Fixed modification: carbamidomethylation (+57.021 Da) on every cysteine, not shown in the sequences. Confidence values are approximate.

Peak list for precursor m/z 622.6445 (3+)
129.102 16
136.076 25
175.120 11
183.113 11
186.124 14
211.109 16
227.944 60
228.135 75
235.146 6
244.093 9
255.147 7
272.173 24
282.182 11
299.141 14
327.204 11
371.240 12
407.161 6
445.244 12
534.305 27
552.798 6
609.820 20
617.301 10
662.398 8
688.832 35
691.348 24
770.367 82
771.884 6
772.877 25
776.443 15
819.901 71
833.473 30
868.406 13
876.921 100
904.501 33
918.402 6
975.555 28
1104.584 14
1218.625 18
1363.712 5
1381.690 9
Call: INVYYNEATGGKYVPR, carrying a sodium ion in place of a proton (+21.982 Da) at an undetermined site (90%)
Ions assigned: y1 = 175.120; y2 = 272.173; y3 = 371.240; y3^2 = 186.124; y4 = 534.305; y5 = 662.398; y7 = 776.443; y12^2 = 688.832; y13^2 = 770.367; y14^2 = 819.901; y15^2 = 876.921; b2 = 228.135; b3 = 327.204; b7 = 918.402; y2-NH3 = 255.147; y15-NH3^2 = 868.406; b2-NH3 = 211.109; immonium Y = 136.076

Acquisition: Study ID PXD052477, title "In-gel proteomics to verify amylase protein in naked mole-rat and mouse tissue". Organisms in this study: Mus musculus and Heterocephalus glaber. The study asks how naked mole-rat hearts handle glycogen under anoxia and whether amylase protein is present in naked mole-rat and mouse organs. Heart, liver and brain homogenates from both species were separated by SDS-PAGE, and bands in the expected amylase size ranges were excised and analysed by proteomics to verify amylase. Sample conditions: extract: in-gel tryptic digest. The proteins were cleaved with trypsin. Tandem mass spectra were obtained on Orbitrap Exploris 480 by means of HCD fragmentation.